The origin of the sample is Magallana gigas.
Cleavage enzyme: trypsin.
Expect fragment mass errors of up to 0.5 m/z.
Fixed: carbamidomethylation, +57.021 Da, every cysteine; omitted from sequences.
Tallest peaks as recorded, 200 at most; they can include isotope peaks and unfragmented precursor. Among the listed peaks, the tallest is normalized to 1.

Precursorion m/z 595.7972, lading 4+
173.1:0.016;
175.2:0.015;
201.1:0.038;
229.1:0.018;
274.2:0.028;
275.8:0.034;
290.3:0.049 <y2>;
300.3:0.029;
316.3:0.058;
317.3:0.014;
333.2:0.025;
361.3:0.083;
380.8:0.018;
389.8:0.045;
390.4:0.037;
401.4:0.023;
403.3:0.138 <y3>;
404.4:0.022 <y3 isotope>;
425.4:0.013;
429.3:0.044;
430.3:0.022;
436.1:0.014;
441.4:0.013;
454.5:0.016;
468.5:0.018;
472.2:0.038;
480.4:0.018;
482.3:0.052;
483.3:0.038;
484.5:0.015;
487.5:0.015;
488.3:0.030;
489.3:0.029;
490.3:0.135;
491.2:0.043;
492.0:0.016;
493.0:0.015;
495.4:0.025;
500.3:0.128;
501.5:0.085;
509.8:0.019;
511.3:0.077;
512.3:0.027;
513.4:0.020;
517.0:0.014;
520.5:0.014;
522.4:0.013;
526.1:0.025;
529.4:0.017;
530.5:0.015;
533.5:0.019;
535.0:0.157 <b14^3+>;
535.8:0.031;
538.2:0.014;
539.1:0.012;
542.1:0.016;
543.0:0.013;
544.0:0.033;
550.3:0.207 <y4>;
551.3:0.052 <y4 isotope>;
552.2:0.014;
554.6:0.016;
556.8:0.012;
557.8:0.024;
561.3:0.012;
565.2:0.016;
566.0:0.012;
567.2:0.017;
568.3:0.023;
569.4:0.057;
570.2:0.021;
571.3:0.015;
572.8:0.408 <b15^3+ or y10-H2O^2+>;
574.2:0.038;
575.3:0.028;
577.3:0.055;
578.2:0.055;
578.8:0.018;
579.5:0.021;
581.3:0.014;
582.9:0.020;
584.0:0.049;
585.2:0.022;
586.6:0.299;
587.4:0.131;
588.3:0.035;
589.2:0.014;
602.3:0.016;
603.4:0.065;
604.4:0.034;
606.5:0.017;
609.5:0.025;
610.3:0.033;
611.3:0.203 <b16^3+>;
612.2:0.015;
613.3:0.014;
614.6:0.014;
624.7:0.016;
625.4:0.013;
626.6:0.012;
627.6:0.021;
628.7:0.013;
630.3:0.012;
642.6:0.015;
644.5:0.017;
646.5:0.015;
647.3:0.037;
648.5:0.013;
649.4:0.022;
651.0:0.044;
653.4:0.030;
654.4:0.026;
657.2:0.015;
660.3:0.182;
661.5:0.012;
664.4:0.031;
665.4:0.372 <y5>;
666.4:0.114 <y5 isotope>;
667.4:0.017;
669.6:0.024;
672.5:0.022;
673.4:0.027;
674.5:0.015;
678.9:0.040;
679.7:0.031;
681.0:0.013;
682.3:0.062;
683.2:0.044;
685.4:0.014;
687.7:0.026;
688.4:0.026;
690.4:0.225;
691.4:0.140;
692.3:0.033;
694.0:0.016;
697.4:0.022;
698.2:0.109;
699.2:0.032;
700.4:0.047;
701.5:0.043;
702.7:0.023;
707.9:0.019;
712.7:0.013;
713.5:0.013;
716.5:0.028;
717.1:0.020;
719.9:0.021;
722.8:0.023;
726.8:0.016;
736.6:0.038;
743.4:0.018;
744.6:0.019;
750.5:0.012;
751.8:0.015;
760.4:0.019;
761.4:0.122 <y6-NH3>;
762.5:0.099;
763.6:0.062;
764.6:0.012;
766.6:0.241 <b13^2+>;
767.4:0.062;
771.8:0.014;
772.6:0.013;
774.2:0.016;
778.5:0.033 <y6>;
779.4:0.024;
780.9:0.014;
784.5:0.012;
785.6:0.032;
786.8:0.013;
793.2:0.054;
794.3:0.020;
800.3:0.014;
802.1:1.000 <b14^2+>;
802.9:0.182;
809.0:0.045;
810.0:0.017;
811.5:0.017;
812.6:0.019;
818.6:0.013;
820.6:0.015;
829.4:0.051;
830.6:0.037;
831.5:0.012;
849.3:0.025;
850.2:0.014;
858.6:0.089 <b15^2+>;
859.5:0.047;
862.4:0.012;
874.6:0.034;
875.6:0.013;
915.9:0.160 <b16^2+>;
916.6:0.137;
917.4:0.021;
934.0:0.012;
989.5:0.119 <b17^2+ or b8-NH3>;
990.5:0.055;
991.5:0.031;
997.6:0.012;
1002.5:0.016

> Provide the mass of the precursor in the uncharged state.
M = (m/z − 1.00728) × 4 = 2379.160 Da.

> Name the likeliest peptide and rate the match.
FVHNENQHLVSPEALDFLDR (confidence 0.99)

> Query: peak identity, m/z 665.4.
Peak at m/z 665.4, assigned y5: the last 5 residues (DFLDR), charge 1+.